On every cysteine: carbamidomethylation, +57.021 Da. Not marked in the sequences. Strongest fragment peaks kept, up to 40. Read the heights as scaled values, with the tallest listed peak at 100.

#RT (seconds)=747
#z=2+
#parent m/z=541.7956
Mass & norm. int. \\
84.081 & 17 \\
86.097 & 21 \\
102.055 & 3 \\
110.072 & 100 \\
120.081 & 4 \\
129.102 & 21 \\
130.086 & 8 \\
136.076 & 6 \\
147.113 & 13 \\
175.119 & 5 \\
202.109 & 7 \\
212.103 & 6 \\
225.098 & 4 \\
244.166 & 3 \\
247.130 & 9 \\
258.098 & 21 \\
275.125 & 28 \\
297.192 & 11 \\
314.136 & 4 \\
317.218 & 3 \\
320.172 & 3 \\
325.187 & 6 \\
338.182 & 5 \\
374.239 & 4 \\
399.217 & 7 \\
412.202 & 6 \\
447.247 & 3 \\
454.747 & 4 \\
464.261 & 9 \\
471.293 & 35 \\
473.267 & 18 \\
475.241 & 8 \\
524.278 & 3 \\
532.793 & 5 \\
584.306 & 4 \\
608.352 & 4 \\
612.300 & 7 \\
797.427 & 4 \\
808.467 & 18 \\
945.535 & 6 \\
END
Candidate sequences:
1) HHSLHPGGLK - 99%
Chemical formula: C48H75N17O12
Error: -1.4 ppm
Intensity explained: 82%
Cleavages seen: 8 of 9
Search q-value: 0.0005
Source protein: Large ribosomal subunit protein uL13 (rplM, A3DGC5)
Protein positions: 77-86
Protein's organism: Acetivibrio thermocellus
Neutral mass: 1081.577 Da
Order taken from the database: S3-L4
Annotation: immonium K-NH3 = 84.081, immonium L/I = 86.097, immonium H = 110.072, y1-H2O = 129.102, y1-NH3 = 130.086, y1 = 147.113, PGG internal = 212.103, HS internal = 225.098, a2 = 247.130, b2 = 275.125, y3 = 317.218, HSL-H2O internal = 320.172, PGGL internal = 325.187, HSL internal = 338.182, y4 = 374.239, b8++ = 412.202, a4 = 447.247, y9-H2O++ = 464.261, y5 = 471.293, y9++ = 473.267, b4 = 475.241, parent-H2O++ = 532.793, a5 = 584.306, y6 = 608.352, b5 = 612.300, y8 = 808.467, y9 = 945.535

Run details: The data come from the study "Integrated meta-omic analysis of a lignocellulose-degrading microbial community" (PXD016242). Sample conditions: organism: SEM1b microbial consortium (Ruminiclostridium thermocellum, Coprothermobacter proteolyticus, Methanothermobacter thermautotrophicus and others); material: cells from culture; medium: spruce cellulose medium; time: 13 h. Proteins were proteolysed with trypsin. Setup: Q Exactive, HCD.